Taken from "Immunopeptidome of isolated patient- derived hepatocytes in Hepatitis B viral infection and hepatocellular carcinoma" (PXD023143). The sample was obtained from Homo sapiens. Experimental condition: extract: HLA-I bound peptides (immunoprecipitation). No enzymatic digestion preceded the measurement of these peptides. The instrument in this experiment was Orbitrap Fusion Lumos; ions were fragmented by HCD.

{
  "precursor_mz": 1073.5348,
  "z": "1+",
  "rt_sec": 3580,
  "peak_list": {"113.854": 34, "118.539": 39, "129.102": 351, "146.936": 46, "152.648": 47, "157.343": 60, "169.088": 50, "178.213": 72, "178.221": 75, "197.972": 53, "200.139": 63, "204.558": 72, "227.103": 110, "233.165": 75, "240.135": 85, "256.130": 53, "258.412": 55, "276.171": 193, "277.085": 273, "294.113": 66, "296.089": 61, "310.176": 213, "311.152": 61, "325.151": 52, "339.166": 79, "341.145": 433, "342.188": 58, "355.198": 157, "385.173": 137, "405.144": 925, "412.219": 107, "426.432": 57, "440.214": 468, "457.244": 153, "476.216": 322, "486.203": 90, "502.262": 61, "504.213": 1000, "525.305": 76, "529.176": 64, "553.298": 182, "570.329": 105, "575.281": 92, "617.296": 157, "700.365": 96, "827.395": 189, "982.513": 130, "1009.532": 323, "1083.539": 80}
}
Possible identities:
1) M[Oxidation]EQVIFKY 0.99
Modifications: oxidation on M1
Monoisotopic mass: 1072.5263 Da
Bond coverage: 5 of 7
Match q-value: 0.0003
Source protein: Actin-related protein 3 (ACTR3, P61158)
Protein positions: 93-100
Species: Homo sapiens
Measured neutral mass: 1072.528 Da
Residues whose order the peaks leave open: M1-E2, K7-Y8
Fragment assignments: b4 = 504.21, b3 = 405.14, b4-CH4SO = 440.21, b3-CH4SO = 341.15, prec-CH4SO = 1009.53, a4 = 476.22, b2 = 277.09, y2 = 310.18, y4-NH3 = 553.30, b5 = 617.30, y3 = 457.24, y4 = 570.33, b6-CH4SO = 700.37, b4-H2O = 486.20